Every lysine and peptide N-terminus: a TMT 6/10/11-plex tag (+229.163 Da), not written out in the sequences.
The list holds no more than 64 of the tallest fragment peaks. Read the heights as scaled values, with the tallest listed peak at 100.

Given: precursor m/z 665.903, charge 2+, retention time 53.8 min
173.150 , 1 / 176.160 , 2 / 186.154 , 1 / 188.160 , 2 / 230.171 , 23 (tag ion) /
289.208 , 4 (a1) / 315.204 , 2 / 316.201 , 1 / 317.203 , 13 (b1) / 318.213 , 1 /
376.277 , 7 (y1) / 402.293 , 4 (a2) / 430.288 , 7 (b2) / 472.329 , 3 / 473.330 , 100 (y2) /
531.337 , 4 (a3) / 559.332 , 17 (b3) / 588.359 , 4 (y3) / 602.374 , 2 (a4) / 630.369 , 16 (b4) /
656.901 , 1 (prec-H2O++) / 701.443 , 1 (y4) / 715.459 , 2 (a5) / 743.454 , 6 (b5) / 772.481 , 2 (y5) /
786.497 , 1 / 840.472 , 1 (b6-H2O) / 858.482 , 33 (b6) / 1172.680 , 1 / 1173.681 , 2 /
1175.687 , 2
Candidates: {"SLEAIDPK": "almost certain"}
Modified residues: only the fixed ones
Formula: C54[13C]8H105N11[15N]2O18
Intensity explained: 93%
Backbone bonds with an ion: 7 of 7
Precursor neutral mass: 1329.791 Da

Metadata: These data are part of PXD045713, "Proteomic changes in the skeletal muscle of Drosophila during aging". Species sampled: Drosophila melanogaster. Sample details: run type: fraction series; strain: w1118; material: thorax (skeletal muscle), male; mixed conditions: age 1 week and 8 weeks; fraction: 14. Digestion protease: trypsin. Instrument: Orbitrap Fusion; fragmentation: HCD.